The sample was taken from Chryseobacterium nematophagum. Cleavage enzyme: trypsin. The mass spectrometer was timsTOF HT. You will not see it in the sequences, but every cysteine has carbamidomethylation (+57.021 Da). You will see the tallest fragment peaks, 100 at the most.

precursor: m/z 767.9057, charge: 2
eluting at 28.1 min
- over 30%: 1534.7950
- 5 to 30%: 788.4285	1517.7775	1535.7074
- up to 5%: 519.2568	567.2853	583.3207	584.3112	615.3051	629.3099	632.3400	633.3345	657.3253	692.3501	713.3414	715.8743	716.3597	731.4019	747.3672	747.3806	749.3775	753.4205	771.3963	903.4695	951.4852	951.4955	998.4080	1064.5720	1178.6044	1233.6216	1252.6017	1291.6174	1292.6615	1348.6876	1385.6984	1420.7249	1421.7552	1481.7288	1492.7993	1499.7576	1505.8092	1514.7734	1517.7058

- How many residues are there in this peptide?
  The peptide is 14 residues long.

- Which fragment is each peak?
  y5 519.2568
y6 +L 632.3400
y7 +V 731.4019
y8 +G 788.4285
y9 +Y 951.4852
y10 +L 1064.5720
y11 +N 1178.6044
y12 +N 1292.6615
b5 584.3112
b6 +Y 747.3806
b8 +GV 903.4695
y6-17 615.3051
y8-17 771.3963
b5-17 567.2853
b12-18^2+ 657.3253
prec 1534.7950

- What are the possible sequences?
  NKNNLYGVLNSNGK, 99%